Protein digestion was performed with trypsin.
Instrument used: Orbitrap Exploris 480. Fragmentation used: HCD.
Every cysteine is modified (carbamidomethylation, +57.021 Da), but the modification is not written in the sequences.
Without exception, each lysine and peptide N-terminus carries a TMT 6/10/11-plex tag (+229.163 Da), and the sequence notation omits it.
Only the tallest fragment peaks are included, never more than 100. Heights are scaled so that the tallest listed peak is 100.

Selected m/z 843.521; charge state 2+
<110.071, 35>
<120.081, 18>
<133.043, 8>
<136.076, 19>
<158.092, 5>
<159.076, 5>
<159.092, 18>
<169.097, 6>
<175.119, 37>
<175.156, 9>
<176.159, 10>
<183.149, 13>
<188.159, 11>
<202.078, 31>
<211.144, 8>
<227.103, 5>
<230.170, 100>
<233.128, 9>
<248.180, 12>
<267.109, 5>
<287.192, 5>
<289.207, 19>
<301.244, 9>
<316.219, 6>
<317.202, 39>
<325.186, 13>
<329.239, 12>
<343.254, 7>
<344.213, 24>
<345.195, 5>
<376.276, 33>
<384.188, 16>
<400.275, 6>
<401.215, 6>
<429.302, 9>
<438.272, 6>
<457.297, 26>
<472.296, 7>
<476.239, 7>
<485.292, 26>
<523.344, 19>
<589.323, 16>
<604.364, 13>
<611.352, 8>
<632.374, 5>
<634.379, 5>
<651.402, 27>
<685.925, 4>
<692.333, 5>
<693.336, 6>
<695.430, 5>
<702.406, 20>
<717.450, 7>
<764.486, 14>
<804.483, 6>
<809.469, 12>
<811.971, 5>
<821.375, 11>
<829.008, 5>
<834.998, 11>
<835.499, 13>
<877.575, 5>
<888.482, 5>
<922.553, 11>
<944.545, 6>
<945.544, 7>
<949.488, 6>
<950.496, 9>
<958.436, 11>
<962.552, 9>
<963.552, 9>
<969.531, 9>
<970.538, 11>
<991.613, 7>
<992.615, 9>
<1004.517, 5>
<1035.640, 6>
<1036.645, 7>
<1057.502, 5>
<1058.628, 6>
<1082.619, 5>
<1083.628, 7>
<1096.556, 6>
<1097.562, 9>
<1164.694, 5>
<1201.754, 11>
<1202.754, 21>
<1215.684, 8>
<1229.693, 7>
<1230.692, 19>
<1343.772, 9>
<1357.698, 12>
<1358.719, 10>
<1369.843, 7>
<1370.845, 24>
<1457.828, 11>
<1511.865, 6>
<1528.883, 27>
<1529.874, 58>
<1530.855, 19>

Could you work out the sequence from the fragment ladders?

The uncharged mass of the precursor at m/z 843.521 (2+) is 1685.027 Da.

From a start of water plus a proton (19.018), the y ions read from the C-terminal end:
y1 376.276: +357.258 = K(+229.16)
y2 523.344: +147.068 = F
y3 651.402: +128.058 = Q
y4 764.486: +113.084 = L/I
y5 877.575: +113.089 = L/I
y6 991.613: +114.038 = N
y8 1201.754: +210.141 = possibly L/I + P (order not shown)
y10 1369.843: +168.089 = possibly A + P (order not shown)
From the last y ion to the intact peptide (MH+): 316.19 = S with the terminal +229.16

From the N-terminus, the b series, with one proton (1.007) as its origin:
b1 317.202: +316.195 = S with the terminal +229.16
b3 485.292: +168.090 = possibly A + P (order not shown)
b5 695.430: +210.138 = possibly L/I + P (order not shown)
b6 809.469: +114.039 = N
b7 922.553: +113.084 = L/I
b8 1035.640: +113.087 = L/I
Delta (MH+ - H2O - last b): 632.38 = a gap, left open

The steps fix S{168.090}{210.138}NLLQFK, where a mass stands for residues that they leave open. L = Leu or Ile.

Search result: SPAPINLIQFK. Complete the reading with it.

- PA: calculated 168.090, observed 168.090
- PI: calculated 210.137, observed 210.138
The peptide's calculated mass is 1685.028 Da.

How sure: almost certain
Explained peaks:
mz,ion
230.170,cleaved tag
317.202,b1
376.276,y1
651.402,y3
457.297,a3
485.292,b3
523.344,y2
289.207,a1
120.081,imm F
764.486,y4
325.186,int. PIN
809.469,b6
1201.754,y8
922.553,b7
992.615,y6 iso1
1369.843,y10
991.613,y6
1036.645,b8 iso1
438.272,int. PINL
1035.640,b8
695.430,b5
877.575,y5
634.379,y3-NH3